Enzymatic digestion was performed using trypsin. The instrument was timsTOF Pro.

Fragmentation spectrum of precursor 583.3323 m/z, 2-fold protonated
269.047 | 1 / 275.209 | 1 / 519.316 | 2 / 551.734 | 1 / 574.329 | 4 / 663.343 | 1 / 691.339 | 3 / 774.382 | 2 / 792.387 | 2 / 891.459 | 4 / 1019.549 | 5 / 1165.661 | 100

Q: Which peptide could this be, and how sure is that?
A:
  ERYIETVKK, 0.99

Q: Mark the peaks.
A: {"275.209": "y2+", "574.329": "prec-H2O++", "663.343": "a5+", "691.339": "b5+", "774.382": "b6-H2O+", "792.387": "b6+", "891.459": "b7+", "1019.549": "b8+", "1165.661": "prec+"}

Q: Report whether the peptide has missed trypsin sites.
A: The chain stayed uncut after R2 and K8, which makes 2.

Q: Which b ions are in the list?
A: b5, b6, b7 and b8.

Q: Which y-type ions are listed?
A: y2.

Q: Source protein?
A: Parvulin-like PPIase (BruAb1_1919, Q57AV6), residues 282 to 290.